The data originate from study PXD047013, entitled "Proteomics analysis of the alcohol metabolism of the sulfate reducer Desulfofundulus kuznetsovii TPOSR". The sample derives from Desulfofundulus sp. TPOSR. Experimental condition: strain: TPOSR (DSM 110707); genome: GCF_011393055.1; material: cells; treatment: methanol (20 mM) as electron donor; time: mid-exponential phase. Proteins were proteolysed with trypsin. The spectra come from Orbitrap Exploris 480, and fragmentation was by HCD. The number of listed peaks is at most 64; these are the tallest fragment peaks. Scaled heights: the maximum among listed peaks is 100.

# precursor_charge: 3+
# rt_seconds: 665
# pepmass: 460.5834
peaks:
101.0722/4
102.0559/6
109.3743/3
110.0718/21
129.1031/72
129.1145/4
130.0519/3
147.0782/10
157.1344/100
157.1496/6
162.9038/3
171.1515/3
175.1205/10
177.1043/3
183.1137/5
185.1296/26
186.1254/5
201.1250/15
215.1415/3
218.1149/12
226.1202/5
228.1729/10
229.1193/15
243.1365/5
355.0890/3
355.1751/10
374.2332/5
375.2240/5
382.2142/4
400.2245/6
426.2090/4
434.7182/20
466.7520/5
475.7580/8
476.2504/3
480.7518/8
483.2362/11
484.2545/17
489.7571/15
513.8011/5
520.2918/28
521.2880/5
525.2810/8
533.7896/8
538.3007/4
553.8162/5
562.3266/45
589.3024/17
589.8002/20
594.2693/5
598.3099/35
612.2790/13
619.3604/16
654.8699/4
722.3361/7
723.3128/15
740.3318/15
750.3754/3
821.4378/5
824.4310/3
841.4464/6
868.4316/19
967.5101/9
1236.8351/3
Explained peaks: y1 (147.0782) | y2 (218.1149) | y3 (355.1751) | y4 (426.2090) | y5 (483.2362) | y6 (612.2790) | y7 (740.3318) | y8 (868.4316) | y8^2 (434.7182) | y9 (967.5101) | y9^2 (484.2545) | y10^2 (533.7896) | y11^2 (598.3099) | b2 (185.1296) | y1-NH3 (130.0519) | y6-H2O (594.2693) | y7-NH3 (723.3128) | y10-NH3^2 (525.2810) | y11-H2O^2 (589.3024) | y11-NH3^2 (589.8002) | a2 (157.1344) | int. EV-CO (201.1250) | int. IE-CO (215.1415) | int. VK (228.1729) | int. EV (229.1193) | int. IE (243.1365) | immonium Q (101.0722) | immonium E (102.0559) | immonium H (110.0718)
Peptide call: AIEVVKQEGAHAQ (confidence 0.99)
Mods: none
Monoisotopic mass: 1378.7205 Da
Backbone bonds with an ion: 11 of 12
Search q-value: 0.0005
Cleavage: one end was not made by the enzyme
Residues whose order the peaks leave open: A1-I2